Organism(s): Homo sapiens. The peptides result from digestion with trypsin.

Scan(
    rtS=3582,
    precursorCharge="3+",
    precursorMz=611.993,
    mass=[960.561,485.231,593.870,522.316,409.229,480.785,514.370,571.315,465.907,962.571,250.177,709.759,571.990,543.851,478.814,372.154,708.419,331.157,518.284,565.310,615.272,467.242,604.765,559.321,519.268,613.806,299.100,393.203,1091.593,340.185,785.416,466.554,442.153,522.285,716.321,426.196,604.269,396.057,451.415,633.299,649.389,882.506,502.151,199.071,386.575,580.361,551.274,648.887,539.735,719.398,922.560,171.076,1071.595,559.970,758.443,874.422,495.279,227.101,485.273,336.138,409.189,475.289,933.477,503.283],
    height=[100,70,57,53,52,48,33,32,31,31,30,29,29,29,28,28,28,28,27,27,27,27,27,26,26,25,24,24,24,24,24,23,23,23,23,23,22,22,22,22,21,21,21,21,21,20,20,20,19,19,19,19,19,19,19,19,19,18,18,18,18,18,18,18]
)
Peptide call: [Carbamidomethyl]-GEQLFLEPELVIPHR (very low)
Peak identities: {"960.56": "y8", "485.23": "b4", "522.32": "y4", "409.23": "y3", "480.79": "y8²⁺", "372.15": "b3", "615.27": "b5-NH3", "340.19": "int(LEP)", "649.39": "int(PELVIP)", "1071.60": "y9-H2O", "874.42": "b7", "503.28": "int(LFLE)"}